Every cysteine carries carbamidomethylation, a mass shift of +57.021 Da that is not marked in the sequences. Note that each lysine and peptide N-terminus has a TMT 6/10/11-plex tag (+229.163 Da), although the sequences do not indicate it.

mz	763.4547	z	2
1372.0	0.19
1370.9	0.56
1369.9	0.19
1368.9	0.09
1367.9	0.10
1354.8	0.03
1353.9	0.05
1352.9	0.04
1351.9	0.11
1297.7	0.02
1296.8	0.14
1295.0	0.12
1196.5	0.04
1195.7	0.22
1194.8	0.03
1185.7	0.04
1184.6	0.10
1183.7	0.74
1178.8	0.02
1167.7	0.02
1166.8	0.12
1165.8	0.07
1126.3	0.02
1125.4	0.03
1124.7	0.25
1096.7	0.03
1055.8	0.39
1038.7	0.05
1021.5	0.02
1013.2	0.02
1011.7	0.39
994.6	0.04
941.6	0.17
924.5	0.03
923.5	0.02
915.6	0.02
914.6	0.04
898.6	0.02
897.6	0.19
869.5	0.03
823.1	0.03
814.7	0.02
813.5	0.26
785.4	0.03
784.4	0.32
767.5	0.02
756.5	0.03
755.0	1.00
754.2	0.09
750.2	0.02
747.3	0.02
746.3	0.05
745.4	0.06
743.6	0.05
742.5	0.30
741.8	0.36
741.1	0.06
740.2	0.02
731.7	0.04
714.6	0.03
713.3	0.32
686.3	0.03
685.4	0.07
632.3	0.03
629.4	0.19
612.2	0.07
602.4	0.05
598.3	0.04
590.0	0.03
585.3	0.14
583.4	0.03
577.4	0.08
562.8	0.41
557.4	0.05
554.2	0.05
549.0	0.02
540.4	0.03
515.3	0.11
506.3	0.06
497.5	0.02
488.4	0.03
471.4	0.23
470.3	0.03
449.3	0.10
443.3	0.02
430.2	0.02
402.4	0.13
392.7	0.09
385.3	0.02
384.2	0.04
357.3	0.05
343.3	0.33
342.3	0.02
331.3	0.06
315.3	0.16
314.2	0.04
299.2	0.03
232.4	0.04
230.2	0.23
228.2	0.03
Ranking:
1. IQNQALNIAVGR | 0.99
Mass error: +0.6 ppm | Matched intensity: 50% | Cleavages seen: 10 of 11 | Organism: Paratrimastix pyriformis | Precursor neutral mass: 1524.895 Da
Fragment matches:
ion	m/z
y3-NH3	314.2
a1	315.3
y3	331.3
b1	343.3
y4	402.4
a2	443.3
b2	471.4
y5	515.3
a3	557.4
b3	585.3
y6	629.4
a4	685.4
b4	713.3
y7	742.5
y7 iso1	743.6
a5	756.5
b5-NH3	767.5
b5	784.4
b5 iso1	785.4
y8	813.5
y8 iso1	814.7
b6	897.6
b6 iso1	898.6
y9	941.6
b7-NH3	994.6
b7	1011.7
y10	1055.8
a8	1096.7
b8	1124.7
b9-NH3	1178.8
y11	1183.7
y11 iso1	1184.6
b9	1195.7
b11	1351.9
b11 iso1	1352.9

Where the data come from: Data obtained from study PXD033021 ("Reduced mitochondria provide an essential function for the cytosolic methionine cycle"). Taxonomy: Paratrimastix pyriformis. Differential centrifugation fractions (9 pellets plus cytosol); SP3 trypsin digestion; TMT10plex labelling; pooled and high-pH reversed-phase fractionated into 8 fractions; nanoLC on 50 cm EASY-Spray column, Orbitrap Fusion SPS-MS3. The sample: material: cells; tmt channels: differential centrifugation subcellular fractions (LOPIT). Proteolysis was carried out with trypsin. The fragmentation method was CID, and the measurements were made on Orbitrap Fusion. Low-resolution MS/MS; allow 0.5 m/z on fragment masses.